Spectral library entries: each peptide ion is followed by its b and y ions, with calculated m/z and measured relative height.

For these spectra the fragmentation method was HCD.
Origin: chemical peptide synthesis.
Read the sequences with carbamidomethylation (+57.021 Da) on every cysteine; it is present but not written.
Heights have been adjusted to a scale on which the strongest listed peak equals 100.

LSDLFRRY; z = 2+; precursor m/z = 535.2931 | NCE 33
182.08 | 13 y1
201.12 | 13 b2
316.15 | 14 b3
321.18 | 2 y4++
338.18 | 6 y2
377.72 | 100 y5++
429.23 | 2 b4
435.24 | 11 y6++
444.76 | 24 b7++
478.75 | 13 y7++
494.28 | 1 y3
641.35 | 1 y4
732.40 | 5 b6
754.44 | 1 y5
869.46 | 2 y6
956.49 | 1 y7

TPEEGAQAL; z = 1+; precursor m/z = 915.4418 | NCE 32
132.10 | 13 y1
199.11 | 57 b2
328.15 | 78 b3
457.19 | 95 b4
514.21 | 48 b5
585.25 | 84 b6
713.31 | 100 b7
784.35 | 46 b8
814.39 | 21 y8

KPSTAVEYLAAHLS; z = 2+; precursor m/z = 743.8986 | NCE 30
106.05 | 5 y1
110.07 | 100 immonium H
219.13 | 8 y2
226.15 | 26 b2
356.19 | 37 y3
427.23 | 10 y4
485.27 | 7 b5
498.27 | 11 y5
530.79 | 6 b10++
584.34 | 7 b6
611.35 | 7 y6
634.84 | 84 b12++
679.85 | 9 y13++
691.38 | 73 b13++
713.38 | 7 b7
774.41 | 8 y7
876.45 | 8 b8
903.46 | 15 y8
989.53 | 9 b9
1002.53 | 10 y9
1060.57 | 19 b10
1073.56 | 8 y10
1131.60 | 74 b11
1261.64 | 12 y12
1358.70 | 12 y13

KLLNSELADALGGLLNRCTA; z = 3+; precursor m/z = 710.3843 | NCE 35
191.10 | 14 y2
242.19 | 7 b2
254.12 | 2 y4++
343.20 | 4 b6++
351.13 | 6 y3
355.27 | 7 b3
367.68 | 7 y6++
399.74 | 5 b7++
435.26 | 8 b8++
469.31 | 4 b4
481.25 | 4 y9++
492.77 | 24 b9++
507.23 | 13 y4
528.29 | 17 b10++
556.35 | 3 b5
584.83 | 3 b11++
613.34 | 8 b12++
621.28 | 82 y5
641.85 | 3 b13++
685.39 | 22 b6
734.36 | 84 y6
798.47 | 22 b7
847.45 | 12 y7
869.51 | 13 b8
890.01 | 4 b17++
904.47 | 33 y8
944.48 | 8 y18++
961.49 | 100 y9
970.03 | 3 b18++
984.54 | 43 b9
1055.57 | 61 b10
1074.57 | 11 y10
1168.66 | 6 b11
1282.70 | 14 b13

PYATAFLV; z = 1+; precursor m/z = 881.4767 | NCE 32
231.17 | 11 y2
261.12 | 68 b2
332.16 | 100 b3
433.21 | 53 b4
504.25 | 56 b5
651.31 | 62 b6
764.40 | 11 b7

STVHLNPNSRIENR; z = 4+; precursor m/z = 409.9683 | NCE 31
175.12 | 12 y1
189.09 | 9 b2
289.16 | 21 y2
329.18 | 17 y8+++
387.71 | 18 y6++
404.89 | 1 y10+++
418.20 | 5 y3
425.21 | 9 b4
444.74 | 31 y7++
450.57 | 75 y11+++
483.60 | 13 y12+++
488.25 | 1 b13+++
493.26 | 82 y8++
517.28 | 8 y13+++
531.29 | 8 y4
538.30 | 6 b5
550.28 | 49 y9++
606.83 | 100 y10++
652.34 | 5 b6
675.36 | 26 y11++

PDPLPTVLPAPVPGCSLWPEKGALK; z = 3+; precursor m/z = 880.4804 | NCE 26
147.11 | 4 y1
213.09 | 30 b2
260.20 | 2 y2
310.14 | 42 b3
371.73 | 2 y7++
388.26 | 6 y4
423.22 | 62 b4
464.77 | 4 y8++
516.35 | 6 y5
520.28 | 4 b5
564.82 | 2 y10++
621.32 | 3 b6
644.84 | 4 y11++
720.39 | 21 b7
721.88 | 93 y13++
742.45 | 48 y7
771.41 | 2 y14++
819.94 | 22 y15++
833.48 | 34 b8
855.46 | 3 y16++
903.98 | 95 y17++
928.53 | 20 y8
930.53 | 3 b9
960.52 | 38 y18++
1001.57 | 28 b10
1010.06 | 5 y19++
1041.61 | 5 y9
1060.58 | 6 y20++
1109.11 | 100 y21++
1128.64 | 6 y10
1165.65 | 3 y22++
1197.69 | 26 b12
1214.18 | 5 y23++
1288.67 | 3 y11
1345.69 | 5 y12
1442.75 | 44 y13
1541.81 | 1 y14
1638.87 | 7 y15
1709.90 | 1 y16
1711.91 | 2 b17
1806.96 | 10 y17

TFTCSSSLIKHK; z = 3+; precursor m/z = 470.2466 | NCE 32
147.11 | 54 y1
249.12 | 57 b2
263.18 | 3 y4++
284.17 | 60 y2
319.72 | 2 y5++
350.17 | 5 b3
406.75 | 3 y7++
412.27 | 38 y3
450.27 | 13 y8++
525.35 | 30 y4
530.28 | 53 y9++
563.28 | 5 b10++
580.81 | 100 y10++
631.81 | 5 b11++
638.43 | 14 y5
654.34 | 14 y11++
725.47 | 26 y6
812.50 | 31 y7
899.53 | 86 y8
1059.56 | 10 y9

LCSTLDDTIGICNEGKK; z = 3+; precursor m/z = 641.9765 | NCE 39
147.11 | 26 y1
274.12 | 30 b2
275.21 | 10 y2
332.23 | 25 y3
361.15 | 4 b3
453.23 | 6 y8++
461.27 | 15 y4
462.20 | 4 b4
509.77 | 3 y9++
575.31 | 21 y5
731.86 | 2 y13++
735.35 | 55 y6
805.34 | 5 b7
848.43 | 15 y7
905.45 | 100 y8
1018.53 | 23 y9
1119.58 | 10 y10
1234.61 | 9 y11
1349.64 | 13 y12

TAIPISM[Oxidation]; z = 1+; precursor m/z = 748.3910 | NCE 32
166.05 | 4 y1
173.09 | 6 b2
253.09 | 63 y2
286.18 | 4 b3
366.17 | 4 y3
383.23 | 9 b4
463.22 | 100 y4
576.31 | 6 y5

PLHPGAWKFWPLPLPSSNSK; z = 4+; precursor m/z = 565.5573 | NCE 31
147.11 | 2 y1
211.14 | 10 b2
234.14 | 2 y2
251.64 | 2 b5++
287.16 | 2 b6++
310.16 | 26 y6++
348.20 | 22 b3
407.55 | 2 b10+++
415.22 | 4 y8++
435.22 | 7 y4
439.90 | 17 b11+++
477.60 | 4 b12+++
509.95 | 2 b13+++
517.78 | 2 b9++
522.25 | 12 y5
573.31 | 4 b6
610.82 | 11 b10++
619.30 | 100 y6
659.35 | 7 b11++
715.89 | 35 b12++
732.39 | 7 y7
759.39 | 4 b7
764.42 | 2 b13++
829.44 | 28 y8
887.49 | 2 b8
1034.56 | 1 b9
1039.58 | 1 y10

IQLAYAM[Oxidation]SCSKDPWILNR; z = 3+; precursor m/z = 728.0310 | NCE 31
175.12 | 9 y1
242.15 | 100 b2
289.16 | 9 y2
355.23 | 21 b3
399.73 | 4 y6++
402.25 | 24 y3
426.27 | 4 b4
515.33 | 13 y4
644.83 | 3 y10++
688.34 | 9 y11++
701.41 | 5 y5
761.86 | 12 y12++
797.38 | 28 y13++
798.46 | 97 y6
878.91 | 27 y14++
913.49 | 19 y7
914.43 | 38 y15++
970.97 | 52 y16++
1035.00 | 4 y17++
1041.58 | 7 y8
1128.62 | 8 y9
1288.65 | 4 y10
1375.68 | 8 y11